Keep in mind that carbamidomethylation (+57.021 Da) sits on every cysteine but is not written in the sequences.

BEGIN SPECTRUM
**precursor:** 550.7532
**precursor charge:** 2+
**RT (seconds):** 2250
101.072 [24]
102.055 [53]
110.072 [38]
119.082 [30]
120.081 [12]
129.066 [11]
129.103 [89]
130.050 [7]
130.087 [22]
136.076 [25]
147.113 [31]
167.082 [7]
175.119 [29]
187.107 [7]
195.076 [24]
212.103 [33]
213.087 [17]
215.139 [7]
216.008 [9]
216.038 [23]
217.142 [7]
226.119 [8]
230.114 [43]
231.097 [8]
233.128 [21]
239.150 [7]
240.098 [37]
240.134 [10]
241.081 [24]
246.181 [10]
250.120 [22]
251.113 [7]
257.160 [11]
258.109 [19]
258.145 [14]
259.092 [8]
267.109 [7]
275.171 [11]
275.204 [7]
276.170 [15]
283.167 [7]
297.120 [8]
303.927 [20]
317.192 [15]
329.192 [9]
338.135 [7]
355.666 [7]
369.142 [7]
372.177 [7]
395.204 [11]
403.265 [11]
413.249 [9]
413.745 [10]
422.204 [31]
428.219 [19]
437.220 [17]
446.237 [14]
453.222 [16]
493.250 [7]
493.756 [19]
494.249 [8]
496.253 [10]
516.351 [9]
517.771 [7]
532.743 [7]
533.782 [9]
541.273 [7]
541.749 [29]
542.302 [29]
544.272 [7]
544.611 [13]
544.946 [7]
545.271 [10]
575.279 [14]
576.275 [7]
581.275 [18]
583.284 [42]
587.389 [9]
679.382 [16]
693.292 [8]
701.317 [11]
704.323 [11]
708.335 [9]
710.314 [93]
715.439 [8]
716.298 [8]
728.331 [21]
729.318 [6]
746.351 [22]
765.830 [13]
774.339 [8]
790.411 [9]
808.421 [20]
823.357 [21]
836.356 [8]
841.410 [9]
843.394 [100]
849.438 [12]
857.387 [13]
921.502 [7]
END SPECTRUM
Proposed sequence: QEPYSTGYR (0.99)
Explained intensity: 31%
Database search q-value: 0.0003
Protein match: ArfGAP with dual PH domains 1 (Adap1, E9PY16)
Location: 124-132
Species: Mus musculus
Order taken from the database: Q1-E2, G7-Y8
Explained peaks:
| m/z | ion |
|---|---|
| 101.072 | a1 |
| 102.055 | immonium E |
| 136.076 | immonium Y |
| 175.119 | y1 |
| 230.114 | a2 |
| 240.098 | b2-H2O |
| 241.081 | b2-NH3 |
| 258.109 | b2 |
| 338.135 | b3-NH3 |
| 395.204 | y3 |
| 422.204 | y7^2 |
| 496.253 | y4 |
| 541.749 | prec-H2O^2 |
| 583.284 | y5 |
| 728.331 | y6-H2O |
| 729.318 | y6-NH3 |
| 746.351 | y6 |
| 843.394 | y7 |
Looks chimeric with: EGQRQELEEFKQK (3+, m/z 550.28): y1 147.113, y2 275.171, y3 403.265, y5 679.382, y6 808.421, y7 921.502

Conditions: Sample: Mus musculus. Experimental condition: genotype: wild type; health: healthy. Digestion protease: trypsin. Data were collected with HCD fragmentation on Q Exactive HF-X.